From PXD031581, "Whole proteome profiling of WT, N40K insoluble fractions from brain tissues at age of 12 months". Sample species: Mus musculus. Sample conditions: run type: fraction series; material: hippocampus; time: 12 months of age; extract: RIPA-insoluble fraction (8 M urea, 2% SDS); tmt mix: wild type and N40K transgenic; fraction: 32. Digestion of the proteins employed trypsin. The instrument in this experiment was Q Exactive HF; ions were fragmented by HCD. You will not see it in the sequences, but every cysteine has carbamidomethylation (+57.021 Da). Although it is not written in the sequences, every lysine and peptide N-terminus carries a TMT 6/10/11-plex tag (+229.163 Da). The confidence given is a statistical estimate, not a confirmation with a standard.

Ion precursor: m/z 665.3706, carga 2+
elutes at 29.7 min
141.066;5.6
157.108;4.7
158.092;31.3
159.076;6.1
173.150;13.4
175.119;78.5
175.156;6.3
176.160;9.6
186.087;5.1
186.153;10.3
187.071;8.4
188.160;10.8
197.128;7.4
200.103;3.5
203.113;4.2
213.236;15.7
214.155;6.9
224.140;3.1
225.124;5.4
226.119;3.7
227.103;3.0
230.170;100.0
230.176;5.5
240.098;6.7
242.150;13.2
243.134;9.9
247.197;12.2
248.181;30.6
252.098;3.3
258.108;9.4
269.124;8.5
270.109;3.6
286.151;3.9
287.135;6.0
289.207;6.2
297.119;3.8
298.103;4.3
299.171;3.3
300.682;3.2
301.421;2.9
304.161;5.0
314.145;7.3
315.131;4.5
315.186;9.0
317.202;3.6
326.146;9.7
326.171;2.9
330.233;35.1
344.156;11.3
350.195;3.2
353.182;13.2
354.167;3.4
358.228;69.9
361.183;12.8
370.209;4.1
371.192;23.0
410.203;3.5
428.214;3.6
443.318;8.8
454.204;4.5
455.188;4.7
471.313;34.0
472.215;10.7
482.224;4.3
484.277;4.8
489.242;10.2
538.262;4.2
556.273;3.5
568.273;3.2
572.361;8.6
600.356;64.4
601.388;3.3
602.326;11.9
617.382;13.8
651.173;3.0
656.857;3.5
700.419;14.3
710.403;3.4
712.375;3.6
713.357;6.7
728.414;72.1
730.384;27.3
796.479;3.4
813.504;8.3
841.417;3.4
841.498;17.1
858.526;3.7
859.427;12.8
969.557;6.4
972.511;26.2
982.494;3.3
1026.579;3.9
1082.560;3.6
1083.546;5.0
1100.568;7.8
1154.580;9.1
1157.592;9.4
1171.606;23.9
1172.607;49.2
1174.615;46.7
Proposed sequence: QLEQLQGER
Estimated confidence: very strong
Formula: C53[13C]4H97N16[15N]O19 | Monoisotopic mass: 1328.7251 Da | Error: +1.1 ppm | Explained intensity: 66% | Bonds covered: 8 of 8 | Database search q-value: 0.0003
Labelled peaks: 230.17 [intact tag], 175.12 [y_1], 728.41 [b_4], 358.23 [b_1], 600.36 [b_3], 330.23 [a_1], 471.31 [b_2], 158.09 [y_1-17], 730.38 [y_6], 972.51 [y_8], 371.19 [LEQ internal], 841.50 [b_5], 700.42 [a_4], 242.15 [QL internal], 353.18 [LEQ-18 internal], 361.18 [y_3], 859.43 [y_7], 602.33 [y_5], 344.16 [y_3-17], 472.22 [y_4-17], 489.24 [y_4], 243.13 [LE internal], 258.11 [EQ internal], 443.32 [a_2], 572.36 [a_3], 187.07 [GE internal], 813.50 [a_5], 214.16 [QL-28 internal], 713.36 [y_6-17], 240.10 [EQ-18 internal], 969.56 [b_6], 159.08 [GE-28 internal], 287.14 [y_2-17], 225.12 [LE-18 internal], 186.09 [QG internal], 304.16 [y_2], 484.28 [LEQL internal], 157.11 [y_1-18], 315.13 [QGE internal], 370.21 [QLQ internal], 286.15 [y_2-18], 1026.58 [b_7], 297.12 [QGE-18 internal], 428.21 [LQGE internal], 712.38 [y_6-18], 656.86 [parent-17^2], 841.42 [y_7-18], 710.40 [b_4-18], 299.17 [LQG internal]